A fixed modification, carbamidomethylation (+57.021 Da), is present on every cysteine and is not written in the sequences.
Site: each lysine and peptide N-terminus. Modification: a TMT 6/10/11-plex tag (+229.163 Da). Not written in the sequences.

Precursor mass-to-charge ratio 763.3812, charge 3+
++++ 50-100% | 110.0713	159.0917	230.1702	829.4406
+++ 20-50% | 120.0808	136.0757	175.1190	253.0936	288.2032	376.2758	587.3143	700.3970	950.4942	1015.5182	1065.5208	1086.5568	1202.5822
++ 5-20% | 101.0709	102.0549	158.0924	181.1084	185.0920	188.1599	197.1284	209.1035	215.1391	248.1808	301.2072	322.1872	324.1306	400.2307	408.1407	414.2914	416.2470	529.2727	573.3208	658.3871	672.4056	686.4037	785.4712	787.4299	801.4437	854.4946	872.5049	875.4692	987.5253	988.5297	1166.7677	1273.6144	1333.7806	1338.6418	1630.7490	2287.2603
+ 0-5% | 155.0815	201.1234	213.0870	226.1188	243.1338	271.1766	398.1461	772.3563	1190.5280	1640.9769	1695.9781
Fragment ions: y1 +R at 175.1190; y2 +L at 288.2032; y5 +LQE at 658.3871; y6 +E at 787.4299; y7 +Y at 950.4942; y8 +D at 1065.5208; y9 +H at 1202.5822; y10 +A at 1273.6144; b1 +W at 416.2470; b3 +GN at 587.3143; b4 +I at 700.3970; b5 +E at 829.4406; b6 +W at 1015.5182; b7 +A at 1086.5568; b9 +HD at 1338.6418; b11 +YE at 1630.7490; y1-NH3 at 158.0924; y2-NH3 at 271.1766; a4 at 672.4056; a5 at 801.4437; a6 at 987.5253; int. AH-CO at 181.1084; int. AH at 209.1035; int. IE-CO at 215.1391; int. IE at 243.1338; int. HD at 253.0936; int. AHD at 324.1306; int. DYE at 408.1407; immonium Q at 101.0709; immonium E at 102.0549; immonium H at 110.0713; immonium Y at 136.0757; immonium W at 159.0917; intact tag at 230.1702
Proposed peptide: WGNIEWAHDYELQELR
Probability: 99%
Modifications: only the fixed ones | Elemental formula: C102[13C]4H151N26[15N]O30 | Calculated mass: 2287.1225 Da | Protein: ATP synthase mitochondrial F1 complex assembly factor 2 (ATPAF2, Q8N5M1) | Residues: 248-263 | Taxon: Homo sapiens | Observed mass: 2287.122 Da

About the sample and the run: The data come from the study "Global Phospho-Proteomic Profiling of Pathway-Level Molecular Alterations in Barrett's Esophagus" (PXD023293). The sample originates from Homo sapiens. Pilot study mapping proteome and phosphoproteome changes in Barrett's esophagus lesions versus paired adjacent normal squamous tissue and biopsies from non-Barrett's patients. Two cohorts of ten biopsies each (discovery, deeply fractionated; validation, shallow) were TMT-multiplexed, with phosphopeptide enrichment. Conditions of this sample: material: esophageal biopsy; multiplexed: Barrett's esophagus, paired adjacent normal and non-Barrett's control biopsies. Digestion protease: trypsin. Instrument = Q Exactive HF-X. Charge deconvolution was applied to those fragments whose charge was readable.